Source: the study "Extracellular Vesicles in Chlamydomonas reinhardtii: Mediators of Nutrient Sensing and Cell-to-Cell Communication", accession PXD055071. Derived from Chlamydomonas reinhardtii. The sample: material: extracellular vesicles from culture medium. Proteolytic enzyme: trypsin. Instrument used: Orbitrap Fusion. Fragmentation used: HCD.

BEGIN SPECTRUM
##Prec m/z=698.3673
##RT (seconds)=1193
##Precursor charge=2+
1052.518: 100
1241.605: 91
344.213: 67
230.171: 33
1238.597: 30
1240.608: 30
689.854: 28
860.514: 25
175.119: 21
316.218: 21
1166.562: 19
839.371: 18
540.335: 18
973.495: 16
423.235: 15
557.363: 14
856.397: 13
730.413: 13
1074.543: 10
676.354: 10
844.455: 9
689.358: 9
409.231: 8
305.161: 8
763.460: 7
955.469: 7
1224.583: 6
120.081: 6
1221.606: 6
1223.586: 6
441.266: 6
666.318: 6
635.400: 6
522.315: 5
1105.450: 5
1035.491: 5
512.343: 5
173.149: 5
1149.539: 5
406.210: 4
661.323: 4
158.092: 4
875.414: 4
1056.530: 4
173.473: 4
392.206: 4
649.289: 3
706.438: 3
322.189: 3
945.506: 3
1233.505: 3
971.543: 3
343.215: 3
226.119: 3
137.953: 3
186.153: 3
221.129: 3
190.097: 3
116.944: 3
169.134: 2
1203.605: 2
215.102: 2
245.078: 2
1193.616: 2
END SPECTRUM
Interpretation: [+229.1629]-NPVW[+3.9949]NETFR
P(correct): 90%
PTMs: a TMT 6/10/11-plex tag on the N-terminus and oxidation to kynurenine on W4 | Precursor mass error: +3.9 ppm | Explained intensity: 59% | Backbone bonds with an ion: 8 of 8
Marked peaks:
120.081 → F immonium
158.092 → y1-NH3
175.119 → y1
230.171 → intact tag
305.161 → y2-NH3
316.218 → a1
322.189 → y2
344.213 → b1
406.210 → y3-NH3
423.235 → y3
441.266 → b2
512.343 → a3
540.335 → b3
649.289 → y5-NH3
666.318 → y5
689.358 → p-H2O(2+)
689.854 → p-NH3(2+)
730.413 → b4
839.371 → y6-NH3
844.455 → b5
856.397 → y6
945.506 → a6
955.469 → y7
973.495 → b6
1035.491 → y8-NH3
1052.518 → y8
1056.530 → b7-H2O
1074.543 → b7
1193.616 → a8
1203.605 → b8-H2O
1221.606 → b8